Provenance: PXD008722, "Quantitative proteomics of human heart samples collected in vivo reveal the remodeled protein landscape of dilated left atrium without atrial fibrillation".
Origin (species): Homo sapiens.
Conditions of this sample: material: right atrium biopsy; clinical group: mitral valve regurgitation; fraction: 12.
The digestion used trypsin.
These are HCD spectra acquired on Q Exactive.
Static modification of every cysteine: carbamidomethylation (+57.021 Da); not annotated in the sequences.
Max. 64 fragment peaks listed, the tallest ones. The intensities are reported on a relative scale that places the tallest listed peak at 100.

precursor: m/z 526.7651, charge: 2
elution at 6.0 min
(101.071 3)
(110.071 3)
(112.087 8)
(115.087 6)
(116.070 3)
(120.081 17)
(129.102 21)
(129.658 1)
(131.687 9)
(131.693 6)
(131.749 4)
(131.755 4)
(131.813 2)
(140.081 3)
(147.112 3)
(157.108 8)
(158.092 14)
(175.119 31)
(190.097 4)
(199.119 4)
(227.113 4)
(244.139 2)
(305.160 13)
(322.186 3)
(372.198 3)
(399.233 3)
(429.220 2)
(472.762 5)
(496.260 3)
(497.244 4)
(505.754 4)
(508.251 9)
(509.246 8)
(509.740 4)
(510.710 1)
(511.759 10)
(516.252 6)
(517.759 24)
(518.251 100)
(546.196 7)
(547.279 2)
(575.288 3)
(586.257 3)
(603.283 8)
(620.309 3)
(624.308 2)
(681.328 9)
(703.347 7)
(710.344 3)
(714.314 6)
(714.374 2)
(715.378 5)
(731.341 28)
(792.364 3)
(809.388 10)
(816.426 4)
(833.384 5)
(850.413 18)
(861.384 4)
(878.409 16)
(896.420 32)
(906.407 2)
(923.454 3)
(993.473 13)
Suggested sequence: RSQGSSQFR
Confidence in the match: 0.99
Organism: Homo sapiens; Observed mass: 1051.516 Da; Residues the ladder does not order: none
Assigned peaks: 175.119 (y1); 322.186 (y2); 624.308 (y5); 681.328 (y6); 809.388 (y7); 896.420 (y8); 244.139 (b2); 372.198 (b3); 429.220 (b4); 516.252 (b5); 603.283 (b6); 731.341 (b7); 878.409 (b8); 157.108 (y1-H2O); 158.092 (y1-NH3); 305.160 (y2-NH3); 792.364 (y7-NH3); 227.113 (b2-NH3); 586.257 (b6-NH3); 714.314 (b7-NH3); 861.384 (b8-NH3); 575.288 (a6); 703.347 (a7); 850.413 (a8); 517.759 (parent-H2O^2); 518.251 (parent-NH3^2); 101.071 (imm. Q); 112.087 (imm. R-NH3); 120.081 (imm. F)